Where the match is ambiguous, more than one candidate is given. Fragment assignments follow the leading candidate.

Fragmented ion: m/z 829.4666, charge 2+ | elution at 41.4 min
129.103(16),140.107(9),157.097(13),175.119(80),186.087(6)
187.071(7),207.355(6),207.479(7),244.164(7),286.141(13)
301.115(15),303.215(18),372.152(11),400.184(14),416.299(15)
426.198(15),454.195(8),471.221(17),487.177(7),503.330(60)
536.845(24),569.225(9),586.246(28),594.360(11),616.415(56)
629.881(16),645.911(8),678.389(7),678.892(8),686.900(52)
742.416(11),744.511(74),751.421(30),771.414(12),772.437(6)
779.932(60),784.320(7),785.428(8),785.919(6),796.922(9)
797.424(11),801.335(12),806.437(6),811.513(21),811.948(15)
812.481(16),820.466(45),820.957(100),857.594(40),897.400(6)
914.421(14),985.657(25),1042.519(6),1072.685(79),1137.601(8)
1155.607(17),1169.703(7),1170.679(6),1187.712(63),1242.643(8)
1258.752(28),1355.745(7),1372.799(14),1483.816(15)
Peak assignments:
y1 +R	175.119
y2 +K	303.215
y3 +I	416.299
y4 +S	503.330
y5 +L	616.415
y6 +K	744.511
y7 +I	857.594
y8 +Q	985.657
y9 +S	1072.685
y9^2	536.845
y10 +D	1187.712
y10^2	594.360
y11 +A	1258.752
y11^2	629.881
y12 +N	1372.799
y12^2	686.900
y13^2 +E	751.421
y14^2 +G	779.932
b2 +VG	157.097
b3 +E	286.141
b4 +N	400.184
b5 +A	471.221
b6 +D	586.246
b8 +SQ	801.335
b9 +I	914.421
b10 +K	1042.519
b11 +L	1155.607
b12 +S	1242.643
b14 +IK	1483.816
b14^2	742.416
y10-H2O	1169.703
y10-NH3	1170.679
y12-NH3^2	678.389
y14-NH3^2	771.414
b5-NH3	454.195
b6-NH3	569.225
b8-NH3	784.320
b9-NH3	897.400
b11-H2O	1137.601
a2	129.103
prec-H2O^2	820.466
prec-NH3^2	820.957
int NA	186.087
int GE	187.071
int GEN	301.115
int GENA	372.152
y12-NH3^2+i	678.892
Leading candidate: VGENADSQIKLSIKR (confidence 0.99)
Elemental formula: C70H124N22O24
Calculated monoisotopic mass: 1656.9159 Da
Cleavages seen: 14 of 14
Source protein: Histone H1.0 (H1-0, P07305)

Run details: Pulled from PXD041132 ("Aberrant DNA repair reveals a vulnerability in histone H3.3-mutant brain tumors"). The origin of the sample is Homo sapiens. The study asks how pediatric glioma histone H3.3 mutations (K27M, G34R, G34V) affect histone modifications alongside aberrant DNA repair. U2OS cells expressing SNAP-tagged wild-type or mutant H3.3 were extracted, and histone bands were profiled for post-translational modifications by label-free LC-MS/MS, with solvent blanks included. Sample conditions: strain: U2OS; material: cells (histone gel bands from total extract). The digesting enzyme was trypsin. Fragmentation: HCD; instrument: Q Exactive HF.